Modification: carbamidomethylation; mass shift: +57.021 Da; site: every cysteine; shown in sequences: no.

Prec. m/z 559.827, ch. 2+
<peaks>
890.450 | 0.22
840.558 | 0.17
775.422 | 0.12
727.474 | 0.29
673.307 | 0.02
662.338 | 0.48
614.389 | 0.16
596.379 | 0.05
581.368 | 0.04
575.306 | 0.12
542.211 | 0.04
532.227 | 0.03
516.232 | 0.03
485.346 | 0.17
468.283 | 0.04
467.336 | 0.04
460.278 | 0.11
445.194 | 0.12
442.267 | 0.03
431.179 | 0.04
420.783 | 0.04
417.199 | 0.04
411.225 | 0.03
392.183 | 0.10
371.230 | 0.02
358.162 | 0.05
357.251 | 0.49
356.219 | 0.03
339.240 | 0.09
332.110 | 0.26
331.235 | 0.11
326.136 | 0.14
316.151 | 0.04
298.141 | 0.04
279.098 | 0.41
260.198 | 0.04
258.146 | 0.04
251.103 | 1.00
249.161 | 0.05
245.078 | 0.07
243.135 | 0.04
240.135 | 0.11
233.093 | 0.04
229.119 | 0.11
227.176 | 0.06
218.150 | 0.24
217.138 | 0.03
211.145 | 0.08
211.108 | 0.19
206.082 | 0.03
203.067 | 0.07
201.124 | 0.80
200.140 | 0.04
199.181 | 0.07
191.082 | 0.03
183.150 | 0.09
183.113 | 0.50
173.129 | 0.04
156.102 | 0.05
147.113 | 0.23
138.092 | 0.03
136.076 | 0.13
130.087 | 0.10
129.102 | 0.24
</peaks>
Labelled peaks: y1 (147.11), y2 (260.20), y3 (357.25), y4 (485.35), y5 (614.39), y6 (727.47), y7 (840.56), y7++ (420.78), b2 (279.10), b3 (392.18), y1-H2O (129.10), y1-NH3 (130.09), y3-H2O (339.24), y4-H2O (467.34), y5-H2O (596.38), a2 (251.10), int LLE (356.22), int LEK (371.23), int LEKP (468.28), imm Y (136.08)
What it could be:
* DYLLEKPIK - 0.50
* DYLLEKPLK - 0.50
Leucine and isoleucine cannot be told apart here.
Probably mixed in: EVDLSDEIAK [z=2] - y2 (218.15), b2 (229.12), y3 (331.24), y4 (460.28), y5 (575.31), y6 (662.34), y7 (775.42), y8 (890.45)

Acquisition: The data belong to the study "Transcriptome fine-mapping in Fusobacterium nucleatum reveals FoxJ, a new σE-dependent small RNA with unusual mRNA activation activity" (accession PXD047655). The sample analysed here came from Fusobacterium nucleatum subsp. nucleatum ATCC 23726. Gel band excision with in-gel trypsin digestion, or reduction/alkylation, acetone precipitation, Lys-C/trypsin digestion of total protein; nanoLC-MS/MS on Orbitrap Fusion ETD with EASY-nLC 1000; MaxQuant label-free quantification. Cleavage enzyme: trypsin. Fragmentation was carried out by HCD, with Orbitrap Fusion as the instrument.